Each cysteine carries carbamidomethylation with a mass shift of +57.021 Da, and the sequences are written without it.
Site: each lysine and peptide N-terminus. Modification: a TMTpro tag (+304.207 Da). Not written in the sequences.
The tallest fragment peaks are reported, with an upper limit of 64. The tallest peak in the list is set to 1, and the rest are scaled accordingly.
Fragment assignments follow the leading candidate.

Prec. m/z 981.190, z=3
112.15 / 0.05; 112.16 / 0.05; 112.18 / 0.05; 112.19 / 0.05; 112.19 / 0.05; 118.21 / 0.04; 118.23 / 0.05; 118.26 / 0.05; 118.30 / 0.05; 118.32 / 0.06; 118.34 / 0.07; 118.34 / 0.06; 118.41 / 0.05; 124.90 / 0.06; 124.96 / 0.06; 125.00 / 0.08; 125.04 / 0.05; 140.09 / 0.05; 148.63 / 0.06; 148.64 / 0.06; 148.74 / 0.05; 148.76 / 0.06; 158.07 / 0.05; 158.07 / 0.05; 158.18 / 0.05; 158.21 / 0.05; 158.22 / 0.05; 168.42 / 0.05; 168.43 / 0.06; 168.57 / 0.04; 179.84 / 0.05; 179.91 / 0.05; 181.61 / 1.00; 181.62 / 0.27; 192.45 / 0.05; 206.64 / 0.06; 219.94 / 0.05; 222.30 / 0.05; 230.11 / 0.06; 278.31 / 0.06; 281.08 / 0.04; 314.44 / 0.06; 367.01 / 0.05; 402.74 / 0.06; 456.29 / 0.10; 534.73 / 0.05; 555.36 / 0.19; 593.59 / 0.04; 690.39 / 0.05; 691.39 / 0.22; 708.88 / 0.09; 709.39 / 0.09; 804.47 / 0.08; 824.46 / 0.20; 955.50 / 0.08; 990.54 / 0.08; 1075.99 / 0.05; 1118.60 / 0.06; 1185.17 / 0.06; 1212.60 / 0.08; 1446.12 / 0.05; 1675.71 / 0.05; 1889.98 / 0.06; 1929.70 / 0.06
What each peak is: [(691.39, "b4"), (824.46, "y8"), (555.36, "y5"), (456.29, "y4"), (990.54, "b7"), (804.47, "b5"), (1212.60, "y11"), (955.50, "y9"), (1118.60, "b8")]
Putative peptide: GSLEIADQLQGLSLQEMPGDVPLAR, 0.90
Chemical formula: C121[13C]7H214N32[15N]2O42S
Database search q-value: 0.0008
Organism: Homo sapiens
Observed mass: 2940.548 Da
Stretches of unproven order: G1-E4, A6-D7, L9-L14, Q15-E16, P18-D20, P22-R25

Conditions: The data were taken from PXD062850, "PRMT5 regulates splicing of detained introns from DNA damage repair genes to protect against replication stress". Sample: Homo sapiens. Sample conditions: material: Merkel cell carcinoma cells. Enzymatic digestion was performed using trypsin. For these measurements the instrument was Orbitrap Eclipse and fragmentation was done by HCD.